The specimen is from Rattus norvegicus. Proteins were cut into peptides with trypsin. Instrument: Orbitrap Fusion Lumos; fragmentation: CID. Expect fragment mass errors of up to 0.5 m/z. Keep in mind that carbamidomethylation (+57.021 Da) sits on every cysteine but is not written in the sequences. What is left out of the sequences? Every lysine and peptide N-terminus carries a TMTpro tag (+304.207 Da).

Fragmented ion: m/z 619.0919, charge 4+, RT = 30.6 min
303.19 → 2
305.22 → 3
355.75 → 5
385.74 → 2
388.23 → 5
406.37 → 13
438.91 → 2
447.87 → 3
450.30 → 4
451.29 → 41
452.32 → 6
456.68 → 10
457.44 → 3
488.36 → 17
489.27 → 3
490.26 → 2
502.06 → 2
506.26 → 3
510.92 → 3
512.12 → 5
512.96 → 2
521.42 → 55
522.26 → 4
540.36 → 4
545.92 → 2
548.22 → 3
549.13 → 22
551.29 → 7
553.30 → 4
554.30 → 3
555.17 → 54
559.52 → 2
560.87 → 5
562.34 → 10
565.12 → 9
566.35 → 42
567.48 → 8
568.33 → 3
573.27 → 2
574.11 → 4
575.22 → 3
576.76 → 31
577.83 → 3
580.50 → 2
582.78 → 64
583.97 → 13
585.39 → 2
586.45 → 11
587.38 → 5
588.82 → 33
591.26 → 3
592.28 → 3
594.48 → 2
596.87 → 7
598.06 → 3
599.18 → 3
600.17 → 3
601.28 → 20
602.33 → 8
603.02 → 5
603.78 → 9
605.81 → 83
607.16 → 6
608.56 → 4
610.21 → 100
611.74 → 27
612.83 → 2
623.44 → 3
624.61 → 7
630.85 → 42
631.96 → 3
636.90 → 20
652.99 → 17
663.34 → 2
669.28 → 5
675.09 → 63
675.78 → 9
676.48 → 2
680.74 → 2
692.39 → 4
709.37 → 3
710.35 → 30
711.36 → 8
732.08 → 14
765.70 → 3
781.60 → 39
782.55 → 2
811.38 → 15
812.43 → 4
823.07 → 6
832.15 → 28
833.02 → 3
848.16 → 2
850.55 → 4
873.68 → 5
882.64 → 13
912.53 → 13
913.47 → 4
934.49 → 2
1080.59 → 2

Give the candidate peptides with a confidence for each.
TAHRPAGQPQNVTTSGDK [secure]

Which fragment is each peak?
y5(2+) or b1 at 406.37; y1 at 451.29; y1 13C at 452.32; y6(2+) at 456.68; b11(3+) at 488.36; b12(3+) at 521.42; b13(3+) at 555.17; b8(2+) at 562.34; y2 at 566.35; y2 13C at 567.48; a3 at 586.45; b14(3+) at 588.82; y3 at 623.44; b16(3+) at 636.90; b10(2+) at 675.09; y10(2+) at 675.78; y4-H2O at 692.39; y4 at 710.35; y4 13C at 711.36; b11(2+) at 732.08; b12(2+) at 781.60; y5 at 811.38; y5 13C at 812.43; b13(2+) at 832.15; b14(2+) at 882.64; y6 at 912.53; y6 13C at 913.47

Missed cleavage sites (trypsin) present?
The peptide contains none.

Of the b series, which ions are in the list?
b8, b10, b11, b12, b13, b14 and b16.

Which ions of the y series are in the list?
y1, y2, y3, y4, y5, y6 and y10.

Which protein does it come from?
ADP-ribosylation factor GTPase-activating protein 1 (Arfgap1, Q62848), residues 145 to 162.